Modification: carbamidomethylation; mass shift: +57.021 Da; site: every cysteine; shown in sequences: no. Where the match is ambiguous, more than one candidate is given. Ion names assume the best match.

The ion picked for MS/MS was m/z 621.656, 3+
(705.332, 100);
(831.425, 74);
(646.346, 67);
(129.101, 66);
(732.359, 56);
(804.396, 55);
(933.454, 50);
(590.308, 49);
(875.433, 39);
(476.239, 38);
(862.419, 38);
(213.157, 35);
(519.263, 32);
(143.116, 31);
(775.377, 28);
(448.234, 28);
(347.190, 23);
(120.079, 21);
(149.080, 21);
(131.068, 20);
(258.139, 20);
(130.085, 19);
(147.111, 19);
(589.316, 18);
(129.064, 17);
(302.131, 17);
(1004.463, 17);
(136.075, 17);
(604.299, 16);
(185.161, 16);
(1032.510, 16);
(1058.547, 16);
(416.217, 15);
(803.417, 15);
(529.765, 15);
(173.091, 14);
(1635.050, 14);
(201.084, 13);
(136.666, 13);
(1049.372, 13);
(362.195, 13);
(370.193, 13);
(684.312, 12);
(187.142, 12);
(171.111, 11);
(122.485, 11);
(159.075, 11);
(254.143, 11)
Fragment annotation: y1 (147.111), y3 (362.195), y4 (476.239), y6 (646.346), y8 (862.419), y9 (933.454), b2 (129.064), b6 (604.299), b7 (732.359), b8 (831.425), b8²⁺ (416.217), y1-H2O (129.101), y1-NH3 (130.085), y3-NH3²⁺ (173.091), immonium F (120.079)
Putative peptide: GAAEKFQVVASEGINNTK
Probability correct: 99%
Mods: none; Molecular formula: C80H131N23O28; Calculated mass: 1861.9534 Da; Explained intensity: 41%; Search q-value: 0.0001; Measured neutral mass: 1861.946 Da; Residues whose order the peaks leave open: G1-A2, A3-F6, S11-E12, G13-I14, N16-T17

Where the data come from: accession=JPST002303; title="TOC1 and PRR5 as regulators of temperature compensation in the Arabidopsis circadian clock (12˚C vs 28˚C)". Source organism: Arabidopsis thaliana. For digestion, trypsin was used. Measured on Orbitrap Exploris 480 (HCD).